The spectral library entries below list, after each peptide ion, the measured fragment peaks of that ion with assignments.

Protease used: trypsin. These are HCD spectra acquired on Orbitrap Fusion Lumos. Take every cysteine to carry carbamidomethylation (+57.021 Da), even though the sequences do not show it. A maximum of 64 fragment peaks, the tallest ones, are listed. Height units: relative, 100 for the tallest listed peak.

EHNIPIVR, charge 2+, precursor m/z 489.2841
m/z 108.793 intensité 6
m/z 110.072 intensité 18 imm. H
m/z 120.081 intensité 17
m/z 120.252 intensité 9
m/z 127.086 intensité 9
m/z 129.104 intensité 47
m/z 136.077 intensité 23
m/z 136.207 intensité 8
m/z 147.114 intensité 17
m/z 158.094 intensité 12 y1-NH3+
m/z 175.121 intensité 51 y1+
m/z 183.821 intensité 12
m/z 187.109 intensité 61
m/z 188.589 intensité 10
m/z 195.686 intensité 10
m/z 201.124 intensité 13
m/z 221.105 intensité 22
m/z 230.152 intensité 18
m/z 244.136 intensité 11
m/z 249.099 intensité 39 b2-H2O+
m/z 250.082 intensité 11
m/z 255.146 intensité 14
m/z 262.142 intensité 10
m/z 267.109 intensité 28 b2+
m/z 341.187 intensité 18
m/z 363.143 intensité 42 b3-H2O+
m/z 363.189 intensité 16
m/z 381.152 intensité 28 b3+
m/z 400.985 intensité 27
m/z 418.999 intensité 62
m/z 424.763 intensité 22 y7++
m/z 472.253 intensité 17
m/z 484.328 intensité 88 y4+
m/z 530.262 intensité 15
m/z 573.273 intensité 19
m/z 573.773 intensité 57
m/z 591.305 intensité 29
m/z 597.415 intensité 28 y5+
m/z 711.459 intensité 100 y6+
m/z 747.407 intensité 13
m/z 822.388 intensité 21
How sure: secure

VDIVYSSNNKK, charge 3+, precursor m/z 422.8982
m/z 104.515 intensité 5
m/z 110.071 intensité 31
m/z 110.079 intensité 6
m/z 120.081 intensité 24
m/z 127.230 intensité 8
m/z 129.103 intensité 42 y1-H2O+
m/z 130.087 intensité 19 y1-NH3+
m/z 133.042 intensité 8
m/z 136.077 intensité 72 imm. Y
m/z 143.081 intensité 9
m/z 147.113 intensité 35 y1+
m/z 150.449 intensité 9
m/z 165.801 intensité 8
m/z 169.097 intensité 25
m/z 171.077 intensité 11
m/z 175.120 intensité 14
m/z 181.109 intensité 11
m/z 185.166 intensité 32 int IV-CO
m/z 187.108 intensité 22 a2+
m/z 201.125 intensité 97 int DI-CO
m/z 210.108 intensité 10
m/z 213.161 intensité 12 int IV
m/z 215.105 intensité 12 b2+
m/z 229.120 intensité 43 int DI
m/z 235.144 intensité 23
m/z 248.162 intensité 20
m/z 262.132 intensité 11
m/z 319.200 intensité 16
m/z 328.188 intensité 25 b3+
m/z 389.182 intensité 9
m/z 403.155 intensité 10
m/z 420.716 intensité 14 y7++
m/z 432.207 intensité 9
m/z 458.264 intensité 11
m/z 482.268 intensité 17
m/z 493.267 intensité 9
m/z 590.325 intensité 33 b5+
m/z 620.629 intensité 12
m/z 629.330 intensité 15
m/z 636.396 intensité 24
m/z 645.232 intensité 9
m/z 677.364 intensité 89 b6+
m/z 707.429 intensité 54
m/z 823.410 intensité 14 y7-NH3+
m/z 835.738 intensité 11
m/z 840.428 intensité 100 y7+
m/z 939.497 intensité 36 y8+
How sure: secure

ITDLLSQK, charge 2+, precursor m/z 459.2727
m/z 120.082 intensité 6
m/z 129.103 intensité 8 y1-H2O+
m/z 130.088 intensité 3 y1-NH3+
m/z 131.083 intensité 7
m/z 141.067 intensité 4
m/z 142.124 intensité 4
m/z 143.119 intensité 6
m/z 147.114 intensité 5 y1+
m/z 155.119 intensité 1
m/z 157.098 intensité 3
m/z 158.094 intensité 2
m/z 159.077 intensité 8
m/z 159.092 intensité 2
m/z 170.062 intensité 3
m/z 171.114 intensité 2
m/z 173.130 intensité 7
m/z 175.121 intensité 18
m/z 183.115 intensité 1
m/z 187.146 intensité 7 a2+
m/z 197.130 intensité 1 b2-H2O+
m/z 199.182 intensité 1
m/z 201.125 intensité 5
m/z 207.115 intensité 1
m/z 212.141 intensité 5
m/z 215.141 intensité 4 b2+
m/z 216.100 intensité 2
m/z 229.120 intensité 4
m/z 234.148 intensité 2
m/z 240.137 intensité 12
m/z 257.165 intensité 1 y2-H2O+
m/z 258.147 intensité 6 y2-NH3+
m/z 273.122 intensité 3
m/z 275.173 intensité 3 y2+
m/z 290.148 intensité 4
m/z 294.183 intensité 2
m/z 312.161 intensité 1 b3-H2O+
m/z 327.170 intensité 1
m/z 330.169 intensité 5 b3+
m/z 335.196 intensité 2
m/z 342.206 intensité 2 int DLL
m/z 362.206 intensité 11 y3+
m/z 371.227 intensité 2
m/z 386.207 intensité 4
m/z 403.233 intensité 15
m/z 405.218 intensité 1
m/z 443.254 intensité 1 b4+
m/z 475.293 intensité 5 y4+
m/z 512.251 intensité 2
m/z 516.319 intensité 11
m/z 534.260 intensité 1
m/z 588.377 intensité 6 y5+
m/z 603.351 intensité 26
m/z 625.338 intensité 3
m/z 642.364 intensité 9
m/z 643.354 intensité 2
m/z 660.374 intensité 100
m/z 703.405 intensité 12 y6+
m/z 741.433 intensité 2
m/z 759.443 intensité 26
m/z 772.407 intensité 4
m/z 786.455 intensité 2
m/z 804.454 intensité 15 y7+
m/z 843.477 intensité 2
m/z 871.482 intensité 2
How sure: secure